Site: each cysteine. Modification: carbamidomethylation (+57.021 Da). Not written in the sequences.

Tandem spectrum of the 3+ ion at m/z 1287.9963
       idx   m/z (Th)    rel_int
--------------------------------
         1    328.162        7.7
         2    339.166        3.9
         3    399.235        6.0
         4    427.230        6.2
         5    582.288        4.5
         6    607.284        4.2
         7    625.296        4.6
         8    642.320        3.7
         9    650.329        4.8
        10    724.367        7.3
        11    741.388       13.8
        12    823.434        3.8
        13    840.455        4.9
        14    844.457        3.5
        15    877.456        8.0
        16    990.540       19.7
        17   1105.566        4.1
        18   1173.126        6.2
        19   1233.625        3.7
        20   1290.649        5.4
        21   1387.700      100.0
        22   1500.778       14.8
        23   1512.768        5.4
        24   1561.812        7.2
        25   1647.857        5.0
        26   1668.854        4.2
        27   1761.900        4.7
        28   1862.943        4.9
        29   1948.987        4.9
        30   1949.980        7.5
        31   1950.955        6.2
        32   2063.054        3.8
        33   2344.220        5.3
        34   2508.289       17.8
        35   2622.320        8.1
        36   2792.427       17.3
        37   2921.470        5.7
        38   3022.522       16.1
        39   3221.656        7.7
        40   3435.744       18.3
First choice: AAQGVTNVVTEGIDYPALLSTNFLPGGADLGGISEMKR, probability 99%
Modified residues: none; Chemical formula: C169H273N45O56S; Precursor mass error: +1.4 ppm; Backbone bonds with an ion: 22 of 37; Protein match: cutinase (SMACR_04107, A0A8S8ZK85); Order taken from the database: A1-G4, T6-N7, G12-I13, D14-Y15, P16-L18, G27-A28, G31-I33, S34-R38
Ions assigned:
650.33: y5
877.46: y8 +GGI
990.54: y9 +L
1105.57: y10 +D
1233.63: y12 +GA
1290.65: y13 +G
1387.70: y14 +P
1500.78: y15 +L
1647.86: y16 +F
1761.90: y17 +N
1862.94: y18 +T
1949.98: y19 +S
2063.05: y20 +L
2344.22: y23 +PAL
2622.32: y25 +DY
2792.43: y27 +GI
2921.47: y28 +E
3022.52: y29 +T
3435.74: y33
328.16: b4
427.23: b5 +V
642.32: b7 +TN
741.39: b8 +V
840.46: b9 +V
625.30: b7-NH3
724.37: b8-NH3
823.43: b9-NH3
399.24: a5

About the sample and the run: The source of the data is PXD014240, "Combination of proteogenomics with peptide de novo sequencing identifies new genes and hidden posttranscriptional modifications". Biological source: Sordaria macrospora. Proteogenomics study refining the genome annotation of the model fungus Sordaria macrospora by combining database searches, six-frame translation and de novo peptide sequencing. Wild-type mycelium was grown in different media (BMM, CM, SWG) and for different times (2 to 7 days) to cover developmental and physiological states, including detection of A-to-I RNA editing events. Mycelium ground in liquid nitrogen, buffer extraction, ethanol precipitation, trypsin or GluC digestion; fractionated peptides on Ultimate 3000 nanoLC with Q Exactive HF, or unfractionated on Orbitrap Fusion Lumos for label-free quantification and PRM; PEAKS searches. The sample: strain: R19027 (wild type); genotype: wild type; genome: PRJNA391581; material: mycelium; time: 7 days; medium: BMM liquid medium; method: trypsin digestion, pH 8. The peptides result from digestion with trypsin.